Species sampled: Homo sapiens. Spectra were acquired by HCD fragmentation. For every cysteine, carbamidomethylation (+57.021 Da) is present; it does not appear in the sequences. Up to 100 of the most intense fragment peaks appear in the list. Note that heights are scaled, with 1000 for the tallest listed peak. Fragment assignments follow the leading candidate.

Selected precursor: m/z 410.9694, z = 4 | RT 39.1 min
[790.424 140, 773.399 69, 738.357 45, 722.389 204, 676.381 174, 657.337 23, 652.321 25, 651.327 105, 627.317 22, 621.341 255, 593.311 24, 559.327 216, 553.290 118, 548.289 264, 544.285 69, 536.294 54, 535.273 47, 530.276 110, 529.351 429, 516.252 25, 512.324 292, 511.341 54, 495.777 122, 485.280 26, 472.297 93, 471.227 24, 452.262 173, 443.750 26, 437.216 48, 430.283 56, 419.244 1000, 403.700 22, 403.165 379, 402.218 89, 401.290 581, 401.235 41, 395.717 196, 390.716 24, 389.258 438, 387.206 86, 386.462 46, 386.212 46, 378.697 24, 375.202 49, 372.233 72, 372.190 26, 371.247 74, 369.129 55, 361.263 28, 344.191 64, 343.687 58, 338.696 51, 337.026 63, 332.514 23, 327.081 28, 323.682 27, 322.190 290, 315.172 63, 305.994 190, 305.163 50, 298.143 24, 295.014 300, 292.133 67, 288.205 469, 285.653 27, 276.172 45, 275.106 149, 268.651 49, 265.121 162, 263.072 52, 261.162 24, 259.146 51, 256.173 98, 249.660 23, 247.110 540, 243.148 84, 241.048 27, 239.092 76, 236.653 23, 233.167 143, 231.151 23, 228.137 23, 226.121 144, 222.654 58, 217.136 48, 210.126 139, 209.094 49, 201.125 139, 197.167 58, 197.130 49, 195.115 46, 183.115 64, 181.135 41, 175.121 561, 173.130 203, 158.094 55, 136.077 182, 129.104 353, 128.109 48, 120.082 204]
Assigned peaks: y1 at 175.121; y2 at 322.190; y3 at 419.244; y3++ at 210.126; y4 at 548.289; y5 at 676.381; y5++ at 338.696; y6 at 790.424; y6++ at 395.717; y7++ at 452.262; y8++ at 495.777; y9++ at 553.290; b2 at 276.172; b3 at 389.258; b4 at 536.294; b4++ at 268.651; b5 at 651.327; b6 at 738.357; y1-NH3 at 158.094; y2-NH3 at 305.163; y3-H2O at 401.235; y3-NH3 at 402.218; y4-H2O at 530.276; y6-NH3 at 773.399; y6-NH3++ at 387.206; y7-NH3++ at 443.750; y9-H2O++ at 544.285; b2-NH3 at 259.146; b3-H2O at 371.247; b3-NH3 at 372.233; b4-CH4SO at 472.297; a3 at 361.263; NKE internal at 372.190; LNKE internal at 485.280; Imm-F at 120.082
Best hit: KFIM[Oxidation]DSLNKEPFR
How sure: near certain
Mods: oxidation on M4
Calculated monoisotopic mass: 1639.8392 Da
Precursor mass error: +5.6 ppm
Explained intensity: 41%
Backbone bonds with an ion: 11 of 12
Protein: Intraflagellar transport protein 81 homolog (IFT81, Q8WYA0)
Taxon: Homo sapiens
Order not shown by the fragments: K1-F2